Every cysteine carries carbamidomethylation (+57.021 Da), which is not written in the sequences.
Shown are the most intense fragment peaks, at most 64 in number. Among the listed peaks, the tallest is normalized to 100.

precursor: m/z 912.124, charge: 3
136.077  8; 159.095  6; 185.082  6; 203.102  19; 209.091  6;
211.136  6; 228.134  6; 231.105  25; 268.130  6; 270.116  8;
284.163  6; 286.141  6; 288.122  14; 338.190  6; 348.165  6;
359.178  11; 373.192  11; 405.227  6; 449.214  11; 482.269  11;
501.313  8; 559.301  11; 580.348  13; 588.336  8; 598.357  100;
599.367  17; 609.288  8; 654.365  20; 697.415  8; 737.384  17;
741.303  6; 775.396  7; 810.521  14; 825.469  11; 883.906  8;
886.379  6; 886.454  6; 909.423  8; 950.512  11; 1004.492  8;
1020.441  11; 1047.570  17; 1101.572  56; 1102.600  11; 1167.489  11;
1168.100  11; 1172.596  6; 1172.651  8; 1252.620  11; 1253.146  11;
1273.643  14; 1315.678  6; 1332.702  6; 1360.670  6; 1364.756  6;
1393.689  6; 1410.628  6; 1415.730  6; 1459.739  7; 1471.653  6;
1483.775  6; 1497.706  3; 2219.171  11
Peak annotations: y5 at 501.313, y6 +P at 598.357, y7 +V at 697.415, y8 +L at 810.521, y20 at 2219.171, y23++ +GID at 1252.620, b2 +TE at 231.105, b3 +G at 288.122, y6-H2O at 580.348, y20-NH3++ at 1101.572, b3-H2O at 270.116, b9-H2O at 909.423, a2 at 203.102, int. GID at 286.141
Peptide: TEGIDPDQAEDHQVFEILVPPLGSK [very likely, 90%]
Monoisotopic mass: 2733.3497 Da; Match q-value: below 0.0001; Residues the ladder does not order: T1-E2, I4-D5, P6-I17, P21-K25

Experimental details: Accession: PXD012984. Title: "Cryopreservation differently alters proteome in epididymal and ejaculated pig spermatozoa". Sampled organism(s): Sus scrofa domesticus. Conditions of this sample: material: spermatozoa. Digestion was done with trypsin. Run on TripleTOF 5600.